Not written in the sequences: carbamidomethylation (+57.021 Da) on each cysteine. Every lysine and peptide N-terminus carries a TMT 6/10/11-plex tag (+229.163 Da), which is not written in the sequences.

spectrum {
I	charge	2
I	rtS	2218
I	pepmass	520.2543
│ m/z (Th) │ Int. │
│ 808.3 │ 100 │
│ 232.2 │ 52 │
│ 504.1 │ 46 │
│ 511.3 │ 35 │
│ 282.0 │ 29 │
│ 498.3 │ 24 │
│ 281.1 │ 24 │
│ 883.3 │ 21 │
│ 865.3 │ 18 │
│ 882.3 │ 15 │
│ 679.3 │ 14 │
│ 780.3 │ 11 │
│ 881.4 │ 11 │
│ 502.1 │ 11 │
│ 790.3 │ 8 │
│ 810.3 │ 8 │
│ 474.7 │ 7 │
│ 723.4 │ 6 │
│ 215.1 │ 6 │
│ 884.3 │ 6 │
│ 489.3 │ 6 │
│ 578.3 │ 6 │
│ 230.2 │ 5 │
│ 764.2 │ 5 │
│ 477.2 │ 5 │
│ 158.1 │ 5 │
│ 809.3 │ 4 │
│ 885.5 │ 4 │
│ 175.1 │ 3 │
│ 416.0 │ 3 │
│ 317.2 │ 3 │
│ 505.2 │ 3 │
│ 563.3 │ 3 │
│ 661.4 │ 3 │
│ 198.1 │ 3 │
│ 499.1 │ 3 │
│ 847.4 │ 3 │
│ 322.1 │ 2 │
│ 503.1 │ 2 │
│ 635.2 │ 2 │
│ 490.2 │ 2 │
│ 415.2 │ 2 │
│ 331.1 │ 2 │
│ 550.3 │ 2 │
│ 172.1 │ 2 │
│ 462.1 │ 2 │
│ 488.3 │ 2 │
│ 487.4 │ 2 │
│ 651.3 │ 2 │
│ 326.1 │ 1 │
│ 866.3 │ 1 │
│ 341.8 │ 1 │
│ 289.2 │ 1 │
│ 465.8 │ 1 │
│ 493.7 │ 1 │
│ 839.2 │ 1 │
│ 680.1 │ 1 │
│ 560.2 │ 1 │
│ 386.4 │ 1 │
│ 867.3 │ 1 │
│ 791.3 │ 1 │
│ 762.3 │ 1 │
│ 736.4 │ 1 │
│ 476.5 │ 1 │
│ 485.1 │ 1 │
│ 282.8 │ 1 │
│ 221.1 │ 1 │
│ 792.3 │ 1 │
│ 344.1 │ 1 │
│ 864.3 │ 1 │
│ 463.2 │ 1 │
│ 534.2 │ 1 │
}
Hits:
- SCTTEGR	99%
Modified residues: only the fixed ones
Molecular formula: C37[13C]4H71N12[15N]O16S
Monoisotopic mass: 1038.4967 Da
Share of listed intensity explained: 56%
Bond coverage: 6 of 6
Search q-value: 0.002
Termini: one end was not made by the enzyme
Order not fixed by the main ion series: none
Explained peaks: y1 (175.1), y2 (232.2), y5 (563.3), y5++ (282.0), y6 (723.4), b1 (317.2), b2 (477.2), b3 (578.3), b4 (679.3), b5 (808.3), b6 (865.3), y1-NH3 (158.1), y2-NH3 (215.1), b4-H2O (661.4), b5-H2O (790.3), b6-H2O (847.4), a5 (780.3), parent-H2O++ (511.3), b4 iso1 (680.1), b5-H2O iso1 (791.3), b5 iso1 (809.3), b6 iso1 (866.3)

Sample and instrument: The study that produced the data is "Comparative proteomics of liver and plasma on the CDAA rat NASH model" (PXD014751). Organism(s): Rattus norvegicus. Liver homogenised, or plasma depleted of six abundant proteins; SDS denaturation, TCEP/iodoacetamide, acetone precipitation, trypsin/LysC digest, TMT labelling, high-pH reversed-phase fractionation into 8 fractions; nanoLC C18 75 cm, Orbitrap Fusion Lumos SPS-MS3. Sample conditions: strain: Han Wistar (RjHan:WI); time: 12 weeks on diet; diet: CDAA and CSAA animals mixed in one TMT plex. Digestion was done with trypsin. Precursors were fragmented using CID; instrument: Orbitrap Fusion Lumos. Expect fragment mass errors of up to 0.5 m/z.